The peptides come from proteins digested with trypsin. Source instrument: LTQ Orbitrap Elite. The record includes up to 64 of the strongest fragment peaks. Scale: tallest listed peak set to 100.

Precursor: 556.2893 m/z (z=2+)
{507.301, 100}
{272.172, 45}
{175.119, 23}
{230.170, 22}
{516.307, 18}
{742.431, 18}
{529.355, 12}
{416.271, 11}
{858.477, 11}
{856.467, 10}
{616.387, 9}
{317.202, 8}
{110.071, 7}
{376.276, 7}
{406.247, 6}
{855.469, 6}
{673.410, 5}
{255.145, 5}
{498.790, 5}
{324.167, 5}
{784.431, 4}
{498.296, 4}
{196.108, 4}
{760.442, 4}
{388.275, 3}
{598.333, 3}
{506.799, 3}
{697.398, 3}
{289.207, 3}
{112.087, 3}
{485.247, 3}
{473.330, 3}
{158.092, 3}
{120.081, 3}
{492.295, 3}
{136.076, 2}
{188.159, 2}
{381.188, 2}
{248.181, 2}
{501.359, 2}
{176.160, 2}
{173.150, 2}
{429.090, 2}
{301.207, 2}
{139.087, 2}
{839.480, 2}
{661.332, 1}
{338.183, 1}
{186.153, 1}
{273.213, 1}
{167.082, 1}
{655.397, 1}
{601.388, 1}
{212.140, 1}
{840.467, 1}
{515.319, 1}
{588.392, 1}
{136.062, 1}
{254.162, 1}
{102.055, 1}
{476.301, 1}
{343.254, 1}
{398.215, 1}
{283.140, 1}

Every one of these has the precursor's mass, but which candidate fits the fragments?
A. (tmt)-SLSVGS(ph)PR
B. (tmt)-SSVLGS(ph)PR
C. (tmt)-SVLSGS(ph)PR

Answer: C
The matched b and y ions number 5 for A, 5 for B and 7 for C.

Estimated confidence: very high
Interpreted peaks:
| m/z | ion |
|---|---|
| 112.087 | immonium R-NH3 |
| 158.092 | y1-NH3 |
| 175.119 | y1 |
| 230.170 | cleaved tag |
| 254.162 | y2-H2O |
| 255.145 | y2-NH3 |
| 272.172 | y2 |
| 289.207 | a1 |
| 317.202 | b1 |
| 388.275 | a2 |
| 398.215 | y4-H3PO4 |
| 416.271 | b2 |
| 485.247 | y5-H3PO4 |
| 501.359 | a3 |
| 507.301 | precursor-H3PO4++ |
| 529.355 | b3 |
| 588.392 | a4 |
| 598.333 | y6-H3PO4 |
| 616.387 | b4 |
| 655.397 | b5-H2O |
| 673.410 | b5 |
| 697.398 | y7-H3PO4 |
| 742.431 | b6-H3PO4 |
| 839.480 | b7-H3PO4 |